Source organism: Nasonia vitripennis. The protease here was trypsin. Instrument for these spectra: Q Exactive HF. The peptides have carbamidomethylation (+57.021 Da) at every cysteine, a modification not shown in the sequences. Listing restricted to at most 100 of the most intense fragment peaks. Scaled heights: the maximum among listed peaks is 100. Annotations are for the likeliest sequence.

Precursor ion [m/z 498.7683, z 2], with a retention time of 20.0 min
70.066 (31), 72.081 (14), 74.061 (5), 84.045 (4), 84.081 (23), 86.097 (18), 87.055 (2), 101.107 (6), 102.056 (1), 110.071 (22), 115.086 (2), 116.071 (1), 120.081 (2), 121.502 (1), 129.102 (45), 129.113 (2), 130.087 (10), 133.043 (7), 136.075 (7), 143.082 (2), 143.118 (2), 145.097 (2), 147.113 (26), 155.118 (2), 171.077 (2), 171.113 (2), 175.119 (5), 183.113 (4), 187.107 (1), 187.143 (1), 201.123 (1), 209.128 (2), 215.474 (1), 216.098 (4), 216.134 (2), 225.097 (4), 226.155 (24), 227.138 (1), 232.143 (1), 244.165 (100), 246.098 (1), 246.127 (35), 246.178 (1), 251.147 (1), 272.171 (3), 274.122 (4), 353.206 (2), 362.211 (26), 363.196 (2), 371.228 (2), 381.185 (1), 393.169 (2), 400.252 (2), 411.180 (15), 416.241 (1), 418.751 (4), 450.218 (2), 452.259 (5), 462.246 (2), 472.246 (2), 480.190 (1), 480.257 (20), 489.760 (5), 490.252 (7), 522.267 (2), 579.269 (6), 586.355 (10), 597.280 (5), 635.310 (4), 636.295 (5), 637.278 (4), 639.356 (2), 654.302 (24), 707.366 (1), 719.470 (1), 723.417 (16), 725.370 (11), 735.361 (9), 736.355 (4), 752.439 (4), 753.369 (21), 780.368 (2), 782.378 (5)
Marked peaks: 147.113 y1 +K, 244.165 y2 +P, 400.252 y4 +GV, 586.355 y6 +SV, 723.417 y7 +H, 362.211 y7++, 418.751 y8++ +L, 274.122 b2 +CL, 411.180 b3 +H, 597.280 b5 +SV, 654.302 b6 +G, 753.369 b7 +V, 129.102 y1-H2O, 130.087 y1-NH3, 226.155 y2-H2O, 227.138 y2-NH3, 353.206 y7-H2O++, 393.169 b3-H2O, 579.269 b5-H2O, 636.295 b6-H2O, 735.361 b7-H2O, 133.043 a1, 246.127 a2, 725.370 a7, 489.760 p-H2O++, 490.252 p-NH3++, 187.107 int SV, 225.097 int HS, 251.147 int LH, 381.185 int HSVG, 70.066 immonium P, 72.081 immonium V, 84.081 immonium K-NH3, 86.097 immonium L/I, 101.107 immonium K, 110.071 immonium H
Suggested sequence: CLHSVGVPK - 99%
Modifications: only the fixed ones
Molecular formula: C43H73N13O12S
Mass error: -0.2 ppm
Bonds covered: 7 of 8
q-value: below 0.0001
Protein match: Phosphoenolpyruvate carboxykinase [GTP] (100115526, A0A7M7G288)
Precursor neutral mass: 995.522 Da